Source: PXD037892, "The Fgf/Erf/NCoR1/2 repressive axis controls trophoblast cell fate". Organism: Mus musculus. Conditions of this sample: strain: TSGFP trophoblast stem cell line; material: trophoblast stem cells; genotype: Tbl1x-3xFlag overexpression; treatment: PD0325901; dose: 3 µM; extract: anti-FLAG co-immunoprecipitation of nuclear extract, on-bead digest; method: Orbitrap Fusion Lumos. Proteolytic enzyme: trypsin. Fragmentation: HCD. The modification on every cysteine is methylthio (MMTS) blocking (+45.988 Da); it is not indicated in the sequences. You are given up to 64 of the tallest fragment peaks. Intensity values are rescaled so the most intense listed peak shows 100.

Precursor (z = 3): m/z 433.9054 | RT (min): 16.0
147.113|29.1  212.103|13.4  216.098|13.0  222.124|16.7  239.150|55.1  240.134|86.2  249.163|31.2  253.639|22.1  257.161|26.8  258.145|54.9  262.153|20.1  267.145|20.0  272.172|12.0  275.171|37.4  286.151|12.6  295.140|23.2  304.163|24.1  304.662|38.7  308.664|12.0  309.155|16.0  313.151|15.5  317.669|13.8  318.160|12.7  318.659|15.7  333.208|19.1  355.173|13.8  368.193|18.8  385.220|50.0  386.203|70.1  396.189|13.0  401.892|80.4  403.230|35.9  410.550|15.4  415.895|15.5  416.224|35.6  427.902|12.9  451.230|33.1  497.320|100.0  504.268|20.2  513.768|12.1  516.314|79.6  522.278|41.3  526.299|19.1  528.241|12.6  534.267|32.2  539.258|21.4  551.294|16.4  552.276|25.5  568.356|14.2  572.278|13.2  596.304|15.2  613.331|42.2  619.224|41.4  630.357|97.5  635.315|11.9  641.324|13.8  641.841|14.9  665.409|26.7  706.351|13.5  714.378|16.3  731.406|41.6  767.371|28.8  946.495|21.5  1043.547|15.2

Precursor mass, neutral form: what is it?
A neutral mass of 1298.694 Da follows from (m/z − 1.00728) × 3.

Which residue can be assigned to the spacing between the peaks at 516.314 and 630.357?
gap=114.043; residue=asparagine (N); residue mass=114.043

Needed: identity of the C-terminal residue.
Lysine, written K.

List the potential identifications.
QKPGGTTNLQQK
Posterior probability: 99%

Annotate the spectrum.
* 147.113 = y(1)
* 212.103 = int. PGG
* 216.098 = int. TN
* 239.150 = b(2)-H2O
* 240.134 = b(2)-NH3
* 257.161 = b(2)
* 258.145 = y(2)-NH3
* 275.171 = y(2)
* 313.151 = int. PGGT
* 385.220 = y(3)-H2O
* 386.203 = y(3)-NH3
* 403.230 = y(3)
* 427.902 = precursor-H2O+++
* 451.230 = b(5)-NH3
* 504.268 = b(10)-H2O++
* 513.768 = y(10)-NH3++
* 516.314 = y(4)
* 522.278 = y(10)++
* 528.241 = int. PGGTTN
* 551.294 = b(6)-H2O
* 552.276 = b(6)-NH3
* 613.331 = y(5)-NH3
* 630.357 = y(5)
* 714.378 = y(6)-NH3
* 731.406 = y(6)
* 767.371 = b(8)-NH3
* 946.495 = y(9)
* 1043.547 = y(10)

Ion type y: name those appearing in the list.
y1, y2, y3, y4, y5, y6, y9 and y10.